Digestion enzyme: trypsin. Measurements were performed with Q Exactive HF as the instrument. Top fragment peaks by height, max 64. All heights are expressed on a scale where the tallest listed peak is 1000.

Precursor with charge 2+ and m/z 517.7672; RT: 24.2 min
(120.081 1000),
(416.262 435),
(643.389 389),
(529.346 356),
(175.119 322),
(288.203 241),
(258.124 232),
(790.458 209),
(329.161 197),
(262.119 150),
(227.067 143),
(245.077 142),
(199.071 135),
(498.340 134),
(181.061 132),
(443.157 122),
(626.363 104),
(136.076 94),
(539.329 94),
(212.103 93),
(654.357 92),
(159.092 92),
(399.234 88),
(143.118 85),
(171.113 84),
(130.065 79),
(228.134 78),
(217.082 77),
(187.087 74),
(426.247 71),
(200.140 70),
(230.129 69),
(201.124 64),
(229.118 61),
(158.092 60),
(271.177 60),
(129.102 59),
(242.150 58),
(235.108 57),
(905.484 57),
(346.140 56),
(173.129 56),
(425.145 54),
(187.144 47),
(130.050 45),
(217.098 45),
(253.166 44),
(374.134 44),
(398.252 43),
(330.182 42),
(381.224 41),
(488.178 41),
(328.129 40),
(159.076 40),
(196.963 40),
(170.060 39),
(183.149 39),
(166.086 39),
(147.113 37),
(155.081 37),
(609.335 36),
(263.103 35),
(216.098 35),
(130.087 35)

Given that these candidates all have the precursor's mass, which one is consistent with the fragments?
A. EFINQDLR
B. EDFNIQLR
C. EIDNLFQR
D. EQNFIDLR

B (EDFNIQLR). Matched b and y ions per candidate: 3 for A, 8 for B, 2 for C and 3 for D.

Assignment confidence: 99%
Fragment matches: y(1) at 175.12, y(2) at 288.20, y(3) at 416.26, y(4) at 529.35, y(5) at 643.39, y(6) at 790.46, y(7) at 905.48, b(2) at 245.08, y(1)-NH3 at 158.09, y(2)-NH3 at 271.18, y(3)-H2O at 398.25, y(3)-NH3 at 399.23, y(5)-NH3 at 626.36, b(2)-H2O at 227.07, b(3)-H2O at 374.13, b(4)-H2O at 488.18, a(2) at 217.08, internal NI-CO at 200.14, internal NI at 228.13, internal DF-CO at 235.11, internal IQ at 242.15, internal FN at 262.12, internal DF at 263.10, imm(F) at 120.08